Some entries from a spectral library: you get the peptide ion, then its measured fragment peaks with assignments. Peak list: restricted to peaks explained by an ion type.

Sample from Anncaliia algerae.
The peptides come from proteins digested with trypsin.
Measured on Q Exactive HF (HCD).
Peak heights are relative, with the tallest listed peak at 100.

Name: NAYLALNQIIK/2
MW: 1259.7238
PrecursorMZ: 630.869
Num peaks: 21
129.102 27 y1-H2O
130.086 25 y1-NH3
136.076 100 immonium Y
147.113 27 y1
158.093 54 a2
185.128 7 LA internal
186.087 42 b2
243.109 10 NQ internal
249.159 13 YL-CO internal
260.197 24 y2
277.153 8 YL internal
331.141 12 b3-H2O
332.122 13 b3-NH3
349.149 60 b3
356.191 23 LNQ internal
373.277 7 y3
427.229 11 ALNQ internal
615.382 13 y5
728.468 14 y6
799.502 34 y7
912.578 35 y8
Certainty: 0.99

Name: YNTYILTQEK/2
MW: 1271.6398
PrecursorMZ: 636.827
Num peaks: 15
101.072 10 immonium Q
129.103 58 y1-H2O
130.087 31 y1-NH3
136.076 100 immonium Y
147.113 56 y1
258.147 8 y2-H2O
261.087 13 b2-NH3
278.112 39 b2
361.150 13 b3-H2O
379.159 14 b3
505.259 31 y4
546.286 8 y9-H2O++
731.428 26 y6
894.489 14 y7
995.531 18 y8
Certainty: 0.99

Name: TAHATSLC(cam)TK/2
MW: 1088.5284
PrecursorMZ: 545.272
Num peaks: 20
110.072 100 immonium H
129.102 42 y1-H2O
130.086 9 y1-NH3
133.043 11 immonium C(cam)
145.097 23 a2
147.113 23 y1
173.092 8 b2
181.108 17 AH-CO internal
209.103 45 AH internal
248.160 23 y2
292.140 19 b3-H2O
310.151 50 b3
381.188 9 b4
408.193 24 y3
450.222 27 y8-H2O++
459.230 98 y8++
608.304 11 y5
709.354 52 y6
780.390 65 y7
917.447 13 y8
Certainty: 0.99